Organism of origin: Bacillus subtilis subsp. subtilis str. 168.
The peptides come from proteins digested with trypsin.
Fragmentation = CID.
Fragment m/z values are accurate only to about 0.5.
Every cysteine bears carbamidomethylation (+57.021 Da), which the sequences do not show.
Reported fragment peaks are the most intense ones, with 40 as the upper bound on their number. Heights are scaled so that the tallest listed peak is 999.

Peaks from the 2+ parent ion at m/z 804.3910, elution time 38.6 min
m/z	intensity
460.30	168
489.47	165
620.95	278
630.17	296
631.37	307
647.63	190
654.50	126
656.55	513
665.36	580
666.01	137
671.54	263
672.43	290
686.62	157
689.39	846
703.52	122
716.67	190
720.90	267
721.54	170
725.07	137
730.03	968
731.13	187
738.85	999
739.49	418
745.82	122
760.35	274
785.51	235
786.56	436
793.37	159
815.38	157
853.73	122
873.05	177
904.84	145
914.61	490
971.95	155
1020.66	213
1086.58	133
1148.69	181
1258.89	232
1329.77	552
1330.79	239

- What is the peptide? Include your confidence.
  RTTTPEEVGDTAAFL (0.99)

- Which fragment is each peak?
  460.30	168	b4+
489.47	165	?
620.95	278	?
630.17	296	b12++
631.37	307	?
647.63	190	?
654.50	126	?
656.55	513	?
665.36	580	b13++
666.01	137	?
671.54	263	?
672.43	290	?
686.62	157	b6+
689.39	846	?
703.52	122	?
716.67	190	?
720.90	267	?
721.54	170	?
725.07	137	?
730.03	968	?
731.13	187	?
738.85	999	?
739.49	418	?
745.82	122	?
760.35	274	?
785.51	235	?
786.56	436	?
793.37	159	y8+
815.38	157	b7+
853.73	122	?
873.05	177	?
904.84	145	?
914.61	490	b8+
971.95	155	?
1020.66	213	?
1086.58	133	b10+
1148.69	181	y11+
1258.89	232	b12+
1329.77	552	b13+
1330.79	239	b13+ iso1

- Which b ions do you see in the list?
  b4, b6, b7, b8, b10, b12 and b13.